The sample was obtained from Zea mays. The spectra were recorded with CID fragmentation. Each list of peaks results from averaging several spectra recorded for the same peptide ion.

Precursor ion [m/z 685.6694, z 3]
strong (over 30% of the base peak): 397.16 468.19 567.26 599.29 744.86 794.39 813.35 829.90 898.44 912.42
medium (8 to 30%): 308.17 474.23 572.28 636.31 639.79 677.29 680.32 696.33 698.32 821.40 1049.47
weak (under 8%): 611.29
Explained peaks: 474.23 y4+, 611.29 y5+, 698.32 y6+, 813.35 y7+, 912.42 y8+, 1049.47 y9+, 639.79 y12++, 696.33 y13++, 744.86 y14++, 794.39 y15++, 829.90 y16++, 898.44 y17++, 599.29 y17+++, 397.16 b3+, 468.19 b4+, 567.26 b5+, 572.28 b11++, 680.32 y6-H2O+, 821.40 y16-NH3++, 308.17 internal-HAV
Peptide matches: {"MQHAVPIAASHVDSHGNQR": "99%"}
Modifications: none
Chemical formula: C85H135N31O27S
Calculated monoisotopic mass: 2053.9864 Da
Share of listed intensity explained: 95%
Bond coverage: 12 of 18